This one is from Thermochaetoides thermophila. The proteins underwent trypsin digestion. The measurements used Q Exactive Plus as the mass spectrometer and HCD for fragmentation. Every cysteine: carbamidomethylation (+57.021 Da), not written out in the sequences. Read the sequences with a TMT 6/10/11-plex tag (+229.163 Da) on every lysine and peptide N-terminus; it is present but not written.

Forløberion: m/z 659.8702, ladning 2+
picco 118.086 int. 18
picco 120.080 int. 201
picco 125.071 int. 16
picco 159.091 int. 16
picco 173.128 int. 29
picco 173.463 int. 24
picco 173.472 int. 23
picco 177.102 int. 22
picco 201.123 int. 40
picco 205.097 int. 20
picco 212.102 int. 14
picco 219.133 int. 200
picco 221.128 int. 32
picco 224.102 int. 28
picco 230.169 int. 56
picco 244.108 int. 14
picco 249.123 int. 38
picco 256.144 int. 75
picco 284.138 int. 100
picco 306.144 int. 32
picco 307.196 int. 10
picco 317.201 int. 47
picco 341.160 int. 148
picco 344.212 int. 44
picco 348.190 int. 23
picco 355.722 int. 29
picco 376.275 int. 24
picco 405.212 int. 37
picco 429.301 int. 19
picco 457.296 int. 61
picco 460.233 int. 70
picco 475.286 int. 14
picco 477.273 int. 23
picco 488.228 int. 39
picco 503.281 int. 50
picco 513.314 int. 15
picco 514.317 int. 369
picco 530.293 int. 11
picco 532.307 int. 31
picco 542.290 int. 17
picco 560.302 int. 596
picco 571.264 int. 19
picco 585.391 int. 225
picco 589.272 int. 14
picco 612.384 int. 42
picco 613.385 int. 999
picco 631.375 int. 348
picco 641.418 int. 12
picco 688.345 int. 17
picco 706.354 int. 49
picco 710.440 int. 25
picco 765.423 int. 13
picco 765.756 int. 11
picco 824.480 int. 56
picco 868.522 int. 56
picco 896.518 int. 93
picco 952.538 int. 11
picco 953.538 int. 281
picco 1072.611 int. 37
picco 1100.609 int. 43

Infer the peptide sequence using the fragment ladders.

Charge 2+ and m/z 659.8702 put the neutral mass of the precursor at 1317.726 Da.

The y series goes from the C-terminus, and its starting value is water plus a proton (19.018):
y1 118.086: +99.068 = V
y2 219.133: +101.047 = T
y? 706.354: +487.221 = a stretch of undetermined residues
MH+ exceeds the last y ion by 612.38, corresponding to a stretch of undetermined residues

We read the b series from the N-terminus, starting from a proton (1.007):
b1 344.212: +343.205 = N with the terminal +229.16
b2 457.296: +113.084 = L/I
b3 514.317: +57.021 = G
b4 613.385: +99.068 = V
b5 710.440: +97.055 = P
b6 896.518: +186.078 = W
b7 953.538: +57.020 = G
b8 1100.609: +147.071 = F
From the final b ion to the full peptide (MH+, water subtracted): 200.11 = a gap that could be L/I + S, or T + V

With a calculated mass of 1317.728 Da, NLGVPWGFTV is the matched peptide. The ladders do not distinguish L from I.

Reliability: confident
Annotated peaks: 118.086 is y1; 120.080 is imm F; 159.091 is imm W; 177.102 is int GF-28; 201.123 is y2-18; 205.097 is int GF; 219.133 is y2; 221.128 is int FT-28; 230.169 is tag ion; 244.108 is int WG; 249.123 is int FT; 256.144 is int PW-28; 284.138 is int PW; 306.144 is int GFT; 341.160 is int PWG; 344.212 is b1; 348.190 is y3-18; 405.212 is y4-18; 429.301 is a2; 457.296 is b2; 488.228 is int PWGF; 514.317 is b3; 585.391 is a4; 589.272 is int PWGFT; 613.385 is b4; 688.345 is y6-18; 706.354 is y6; 710.440 is b5; 868.522 is a6; 896.518 is b6; 953.538 is b7; 1072.611 is a8; 1100.609 is b8